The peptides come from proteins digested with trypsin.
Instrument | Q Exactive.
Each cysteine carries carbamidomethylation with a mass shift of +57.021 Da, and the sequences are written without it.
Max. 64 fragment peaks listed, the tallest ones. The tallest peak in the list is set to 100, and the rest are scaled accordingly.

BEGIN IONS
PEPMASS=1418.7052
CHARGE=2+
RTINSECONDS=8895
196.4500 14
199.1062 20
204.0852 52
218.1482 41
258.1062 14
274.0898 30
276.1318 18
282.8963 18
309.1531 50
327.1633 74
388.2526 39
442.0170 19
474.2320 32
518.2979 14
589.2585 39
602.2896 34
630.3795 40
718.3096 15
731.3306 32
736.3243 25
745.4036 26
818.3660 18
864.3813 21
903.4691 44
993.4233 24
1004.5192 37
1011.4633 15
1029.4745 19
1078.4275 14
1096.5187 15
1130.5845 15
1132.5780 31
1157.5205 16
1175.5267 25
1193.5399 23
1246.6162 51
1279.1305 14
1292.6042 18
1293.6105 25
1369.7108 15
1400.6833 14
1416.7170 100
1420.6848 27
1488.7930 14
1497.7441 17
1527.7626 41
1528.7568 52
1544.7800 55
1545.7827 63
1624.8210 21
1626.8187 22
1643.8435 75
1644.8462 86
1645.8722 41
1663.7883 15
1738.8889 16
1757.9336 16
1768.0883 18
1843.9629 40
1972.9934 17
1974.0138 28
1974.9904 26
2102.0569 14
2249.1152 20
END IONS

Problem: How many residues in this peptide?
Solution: It has 26 residues.

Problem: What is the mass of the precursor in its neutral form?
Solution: In daltons, 2835.396, from (m/z − 1.00728) × 2.

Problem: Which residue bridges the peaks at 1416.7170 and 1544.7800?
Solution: The spacing of 128.0630 matches glutamine (Q), whose residue mass is 128.0586.

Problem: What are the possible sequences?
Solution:
- FDPTQFQESIVQGLNQTGTDLEAVAK, 0.99

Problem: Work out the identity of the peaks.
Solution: 199.1062 = int. PT; 218.1482 = y_2; 258.1062 = int. QE; 276.1318 = int. QF; 309.1531 = int. PTQ-H2O; 327.1633 = int. PTQ; 388.2526 = y_4; 474.2320 = int. PTQF; 589.2585 = b_5; 602.2896 = int. PTQFQ; 630.3795 = y_6; 718.3096 = b_6-H2O; 731.3306 = int. PTQFQE; 736.3243 = b_6; 745.4036 = y_7; 864.3813 = b_7; 903.4691 = y_9; 993.4233 = b_8; 1004.5192 = y_10; 1132.5780 = y_11; 1175.5267 = b_10-H2O; 1193.5399 = b_10; 1246.6162 = y_12; 1279.1305 = y_24-NH3 2+; 1292.6042 = b_11; 1293.6105 = b_11 M+1; 1416.7170 = y_14; 1527.7626 = y_15-NH3; 1528.7568 = y_15-NH3 M+1; 1544.7800 = y_15; 1545.7827 = y_15 M+1; 1626.8187 = y_16-NH3; 1643.8435 = y_16; 1644.8462 = y_16 M+1; 1843.9629 = y_18; 1972.9934 = y_19